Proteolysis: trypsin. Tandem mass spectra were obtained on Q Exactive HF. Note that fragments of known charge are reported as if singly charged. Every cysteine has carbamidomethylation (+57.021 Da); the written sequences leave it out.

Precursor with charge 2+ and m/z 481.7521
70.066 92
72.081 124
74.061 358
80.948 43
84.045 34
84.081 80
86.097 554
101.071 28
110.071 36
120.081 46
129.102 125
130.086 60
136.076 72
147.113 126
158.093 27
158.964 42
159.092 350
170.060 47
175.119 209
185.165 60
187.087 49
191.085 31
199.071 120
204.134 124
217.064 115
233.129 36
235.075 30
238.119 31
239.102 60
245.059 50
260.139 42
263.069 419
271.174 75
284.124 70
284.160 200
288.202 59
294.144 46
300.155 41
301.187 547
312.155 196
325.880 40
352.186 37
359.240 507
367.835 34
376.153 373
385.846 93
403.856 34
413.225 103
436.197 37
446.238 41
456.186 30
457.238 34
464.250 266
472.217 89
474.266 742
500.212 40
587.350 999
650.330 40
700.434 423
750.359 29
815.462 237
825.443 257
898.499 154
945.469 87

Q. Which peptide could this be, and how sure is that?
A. M[Oxidation]DLLDALR [firm, 99%]

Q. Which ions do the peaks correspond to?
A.
y5: 587.35
y4: 474.27
immonium L/I: 86.10
y3: 359.24
y6: 700.43
b2: 263.07
b3: 376.15
y7: 815.46
y1: 175.12
b3-CH4SO: 312.16
b2-CH4SO: 199.07
y2-NH3: 271.17
y2: 288.20
b2-H2O: 245.06
internal LDA: 300.16
y4-NH3: 457.24
a2: 235.08
y1-NH3: 158.09

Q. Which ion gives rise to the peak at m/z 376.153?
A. m/z 376.153 corresponds to b3, i.e. the first 3 residues (MDL), charge 1+.